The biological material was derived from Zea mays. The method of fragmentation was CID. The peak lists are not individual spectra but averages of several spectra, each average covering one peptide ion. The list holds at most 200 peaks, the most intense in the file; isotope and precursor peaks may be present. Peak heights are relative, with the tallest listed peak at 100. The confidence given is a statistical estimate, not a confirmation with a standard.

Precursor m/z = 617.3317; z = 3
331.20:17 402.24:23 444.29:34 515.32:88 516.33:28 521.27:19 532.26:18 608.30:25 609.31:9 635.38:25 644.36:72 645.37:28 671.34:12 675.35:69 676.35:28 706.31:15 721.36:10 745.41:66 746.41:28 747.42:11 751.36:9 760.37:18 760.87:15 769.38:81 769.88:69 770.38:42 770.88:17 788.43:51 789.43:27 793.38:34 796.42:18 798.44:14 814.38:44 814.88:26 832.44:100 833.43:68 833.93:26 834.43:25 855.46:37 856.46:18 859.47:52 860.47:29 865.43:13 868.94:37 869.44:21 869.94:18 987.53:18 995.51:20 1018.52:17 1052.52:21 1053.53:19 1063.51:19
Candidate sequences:
1. IAKPPQYGYSTEALVGR [0.99]
Modifications: none
Share of listed intensity explained: 63%
Order taken from the database: A2-K3, P4-Q6, V15-R17
Peak labels: 331.20: y3 | 444.29: y4 | 515.32: y5 | 516.33: y5 13C | 635.38: b6 | 644.36: y6 | 645.37: y6 13C | 706.31: internal-PPQYGY | 745.41: y7 | 746.41: y7 13C | 747.42: y7 13C2 | 769.38: y14^2 | 769.88: y14^2 13C | 770.38: y14^2 13C2 | 770.88: y14^2 13C3 | 798.44: b7 | 832.44: y8 | 833.43: y8 13C | 834.43: y8 13C2 | 855.46: b8 | 856.46: b8 13C | 868.94: y16^2 | 869.44: y16^2 13C | 869.94: y16^2 13C2 | 995.51: y9 | 1018.52: b9 | 1052.52: y10 | 1053.53: y10 13C